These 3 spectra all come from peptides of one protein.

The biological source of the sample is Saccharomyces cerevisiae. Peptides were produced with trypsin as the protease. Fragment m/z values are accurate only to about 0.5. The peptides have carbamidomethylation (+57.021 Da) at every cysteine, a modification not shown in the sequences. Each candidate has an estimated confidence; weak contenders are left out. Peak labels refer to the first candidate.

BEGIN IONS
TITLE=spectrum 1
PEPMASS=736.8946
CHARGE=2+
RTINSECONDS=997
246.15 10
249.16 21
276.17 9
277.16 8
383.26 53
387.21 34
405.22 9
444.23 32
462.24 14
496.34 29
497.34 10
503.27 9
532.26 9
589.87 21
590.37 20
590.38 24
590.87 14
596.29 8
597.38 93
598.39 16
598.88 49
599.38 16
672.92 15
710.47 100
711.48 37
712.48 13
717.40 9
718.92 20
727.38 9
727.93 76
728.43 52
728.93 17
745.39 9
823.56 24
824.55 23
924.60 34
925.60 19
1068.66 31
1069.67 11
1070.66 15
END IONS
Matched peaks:
y3 +AHR	383.26
y4 +I	496.34
y5 +T	597.38
y6 +L	710.47
y7 +I	823.56
y8 +T	924.60
y10 +GS	1068.66
y11++ +Q	598.88
b2 +EF	277.16
b3 +Q	405.22
b4 +G	462.24
y11-H2O++	589.87
b3-H2O	387.21
b4-H2O	444.23
b5-NH3	532.26
b7-H2O	745.39
a2	249.16
p-H2O++	727.93
y4 M+1	497.34
y5 M+1	598.39
y6 M+1	711.48
y8 M+1	925.60
y10 M+1	1069.67
Best match: EFQGSTILTIAHR (prob. 99%)

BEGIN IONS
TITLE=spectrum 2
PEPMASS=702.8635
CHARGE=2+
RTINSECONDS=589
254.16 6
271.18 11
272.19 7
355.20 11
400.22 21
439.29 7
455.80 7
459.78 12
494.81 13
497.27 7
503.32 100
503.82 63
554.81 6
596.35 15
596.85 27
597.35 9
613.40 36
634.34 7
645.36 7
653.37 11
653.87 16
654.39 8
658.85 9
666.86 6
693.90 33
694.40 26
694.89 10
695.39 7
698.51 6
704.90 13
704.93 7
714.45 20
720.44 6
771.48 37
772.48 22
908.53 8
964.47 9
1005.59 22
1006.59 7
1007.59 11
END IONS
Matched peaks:
y5	613.40
y6 +T	714.45
y7 +G	771.48
y8 +H	908.53
y9 +P	1005.59
y9++	503.32
y12++ +NGE	653.37
b3 +VNG	271.18
b4 +E	400.22
b5 +P	497.27
b6 +H	634.34
b3-NH3	254.16
y5-NH3 or y11++	596.35
p-H2O++	693.90
y7 M+1	772.48
y9 M+1	1006.59
Best match: VNGEPHGTPEIVR (prob. 99%)

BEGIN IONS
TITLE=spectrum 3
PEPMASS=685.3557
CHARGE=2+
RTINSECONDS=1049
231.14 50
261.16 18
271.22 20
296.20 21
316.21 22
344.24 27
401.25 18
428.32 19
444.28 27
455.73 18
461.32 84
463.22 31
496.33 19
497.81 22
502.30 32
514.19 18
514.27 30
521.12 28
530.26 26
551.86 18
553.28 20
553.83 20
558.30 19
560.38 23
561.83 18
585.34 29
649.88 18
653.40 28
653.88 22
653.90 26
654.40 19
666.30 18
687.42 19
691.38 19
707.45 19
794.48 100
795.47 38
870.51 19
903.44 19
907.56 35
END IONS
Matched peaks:
y4	461.32
y5 +V	560.38
y6 +F	707.45
y7 +S	794.48
y8 +L	907.56
y10++ +DM[Oxidation]	585.34
b3 +LSD	316.21
b4 +M[Oxidation]	463.22
y3-H2O	344.24
y4-NH3	444.28
b5-H2O	558.30
y7 M+1	795.47
Best match: LSDM[Oxidation]LSFVVQSK (prob. 99%)

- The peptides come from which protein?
  ATP-dependent bile acid permease (YBT1, P32386).